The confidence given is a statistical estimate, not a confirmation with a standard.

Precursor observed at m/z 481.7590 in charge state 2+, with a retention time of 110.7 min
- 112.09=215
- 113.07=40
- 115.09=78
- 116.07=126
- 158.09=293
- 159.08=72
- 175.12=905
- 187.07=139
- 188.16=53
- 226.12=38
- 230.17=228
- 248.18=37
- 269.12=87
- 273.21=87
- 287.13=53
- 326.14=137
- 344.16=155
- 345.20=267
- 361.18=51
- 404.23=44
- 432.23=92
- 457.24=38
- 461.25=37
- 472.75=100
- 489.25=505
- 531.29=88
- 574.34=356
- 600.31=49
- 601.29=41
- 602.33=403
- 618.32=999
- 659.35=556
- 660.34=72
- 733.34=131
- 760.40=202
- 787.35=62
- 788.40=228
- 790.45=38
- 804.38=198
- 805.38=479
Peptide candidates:
1. (+229.16)-DSGLGER, probability 0.99
Modified residues: a TMT 6/10/11-plex tag on the N-terminus; Theoretical neutral mass: 961.5032 Da; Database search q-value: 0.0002
Fragment assignments: 618.32 [y6]; 175.12 [y1]; 659.35 [b5]; 489.25 [b3]; 602.33 [b4]; 574.34 [a4]; 158.09 [y1-NH3]; 345.20 [b1]; 788.40 [b6]; 230.17 [tag ion]; 112.09 [immonium R-NH3]; 760.40 [a6]; 344.16 [y3-NH3]; 187.07 [int GE]; 472.75 [p-H2O++]; 432.23 [b2]; 531.29 [y5]; 159.08 [int GE-CO]; 287.13 [y2-NH3]; 361.18 [y3]; 600.31 [y6-H2O]; 404.23 [a2]; 601.29 [y6-NH3]; 457.24 [y4-NH3]; 461.25 [a3]

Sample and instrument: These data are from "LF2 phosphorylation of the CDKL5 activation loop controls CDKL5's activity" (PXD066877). Origin (species): Chlamydomonas reinhardtii. Sample details: method: TMT 6-plex, Q Exactive Plus. For digestion, trypsin was used. Peptides were fragmented with HCD.